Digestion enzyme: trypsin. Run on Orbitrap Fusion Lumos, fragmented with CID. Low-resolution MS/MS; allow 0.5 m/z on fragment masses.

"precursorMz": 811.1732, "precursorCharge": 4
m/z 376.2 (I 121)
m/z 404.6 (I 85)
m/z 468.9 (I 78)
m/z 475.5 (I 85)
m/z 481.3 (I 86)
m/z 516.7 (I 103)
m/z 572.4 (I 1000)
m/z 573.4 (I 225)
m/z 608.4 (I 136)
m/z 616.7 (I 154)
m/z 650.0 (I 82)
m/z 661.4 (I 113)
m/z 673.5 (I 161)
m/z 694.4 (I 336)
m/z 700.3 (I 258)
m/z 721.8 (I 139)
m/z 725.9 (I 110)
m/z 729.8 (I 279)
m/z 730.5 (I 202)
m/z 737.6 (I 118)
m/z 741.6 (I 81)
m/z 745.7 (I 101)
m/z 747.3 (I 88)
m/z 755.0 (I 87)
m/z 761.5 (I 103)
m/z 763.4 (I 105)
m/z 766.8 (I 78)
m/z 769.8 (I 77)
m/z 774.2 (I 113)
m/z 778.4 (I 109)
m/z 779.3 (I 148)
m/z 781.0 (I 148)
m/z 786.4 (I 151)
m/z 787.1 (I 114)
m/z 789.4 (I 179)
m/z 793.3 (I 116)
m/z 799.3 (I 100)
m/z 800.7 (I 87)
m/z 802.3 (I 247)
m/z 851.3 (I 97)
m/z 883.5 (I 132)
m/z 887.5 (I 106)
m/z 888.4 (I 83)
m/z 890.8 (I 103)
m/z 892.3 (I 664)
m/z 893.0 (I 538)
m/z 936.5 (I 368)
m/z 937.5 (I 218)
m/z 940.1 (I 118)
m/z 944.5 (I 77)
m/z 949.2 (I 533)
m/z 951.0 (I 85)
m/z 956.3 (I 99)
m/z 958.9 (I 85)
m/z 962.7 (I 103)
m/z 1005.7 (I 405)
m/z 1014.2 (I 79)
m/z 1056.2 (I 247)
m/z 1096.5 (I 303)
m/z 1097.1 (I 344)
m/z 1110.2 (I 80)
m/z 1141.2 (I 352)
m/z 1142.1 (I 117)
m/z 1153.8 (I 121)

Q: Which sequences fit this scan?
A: [+229.1629]-DTTFLESDC[+57.0215]DEQLLITVAFNQPVK[+229.1629]
Confidence: 99%
Other contenders: none found

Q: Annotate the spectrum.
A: y1 +K[+229.1629] at 376.2 | y2 +V at 475.5 | y3 +P at 572.4 | y4 +Q at 700.3 | y10++ at 673.5 | y12++ +LL at 786.4 | y17++ at 1110.2 | y18++ +S at 1153.8 | b4 at 694.4 | b6 +LE at 936.5 | b6++ at 468.9 | b13++ at 892.3 | b14++ +L at 949.2 | b15++ +I at 1005.7 | b16++ +T at 1056.2 | b18++ +VA at 1141.2 | y6-NH3 at 944.5 | b5-H2O at 789.4 | b17-H2O++ at 1096.5 | y3 isotope at 573.4 | b6 isotope at 937.5

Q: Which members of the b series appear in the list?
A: b4, b6, b13, b14, b15, b16 and b18.

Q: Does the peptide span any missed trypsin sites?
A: No missed cleavages.

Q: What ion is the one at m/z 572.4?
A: The signal at m/z 572.4 is annotated y3: the last 3 residues (PVK), charge 1+.